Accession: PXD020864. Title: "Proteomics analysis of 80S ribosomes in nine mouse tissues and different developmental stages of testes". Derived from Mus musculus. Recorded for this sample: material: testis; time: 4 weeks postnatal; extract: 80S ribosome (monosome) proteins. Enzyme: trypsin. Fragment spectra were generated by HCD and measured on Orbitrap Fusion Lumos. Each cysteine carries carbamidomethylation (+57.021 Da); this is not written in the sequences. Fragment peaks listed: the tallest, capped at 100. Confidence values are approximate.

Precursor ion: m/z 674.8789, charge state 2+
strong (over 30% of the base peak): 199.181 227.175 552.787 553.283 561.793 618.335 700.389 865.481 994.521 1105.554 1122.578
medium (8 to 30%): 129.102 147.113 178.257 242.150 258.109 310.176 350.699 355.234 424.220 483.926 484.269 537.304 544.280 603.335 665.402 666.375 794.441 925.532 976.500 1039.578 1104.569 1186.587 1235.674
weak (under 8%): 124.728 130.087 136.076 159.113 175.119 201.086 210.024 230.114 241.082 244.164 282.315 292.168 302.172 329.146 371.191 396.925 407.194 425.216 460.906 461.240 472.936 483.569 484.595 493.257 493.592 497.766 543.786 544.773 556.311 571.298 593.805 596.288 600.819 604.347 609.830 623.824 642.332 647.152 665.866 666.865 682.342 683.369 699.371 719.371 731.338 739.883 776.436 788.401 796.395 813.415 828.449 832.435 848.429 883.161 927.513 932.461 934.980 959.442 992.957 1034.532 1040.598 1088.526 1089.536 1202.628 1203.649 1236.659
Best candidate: ILQEAEKLNYK
Confidence in the match: near certain
Elemental formula: C61H101N15O19; Mass error: +2.5 ppm; Explained intensity: 71%; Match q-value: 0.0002; Order taken from the database: none
Fragment assignments: {"y1-H2O": 129.102, "y1-NH3": 130.087, "immonium Y": 136.076, "y1": 147.113, "a2": 199.181, "internal EA": 201.086, "b2": 227.175, "internal QE-CO": 230.114, "internal LQ": 242.150, "internal QE": 258.109, "y2-H2O": 292.168, "y2": 310.176, "internal QEA": 329.146, "b3": 355.234, "internal LQE": 371.191, "y3-NH3": 407.194, "y3": 424.220, "y8²⁺": 497.766, "y4": 537.304, "y9-H2O²⁺": 552.787, "y9-NH3²⁺": 553.283, "y9²⁺": 561.793, "y10²⁺": 618.335, "y5": 665.402, "prec-H2O²⁺": 665.866, "y6-H2O": 776.436, "y6": 794.441, "y7": 865.481, "b8": 925.532, "y8": 994.521, "b9": 1039.578, "y9-H2O": 1104.569, "y9-NH3": 1105.554, "y9": 1122.578, "y10": 1235.674}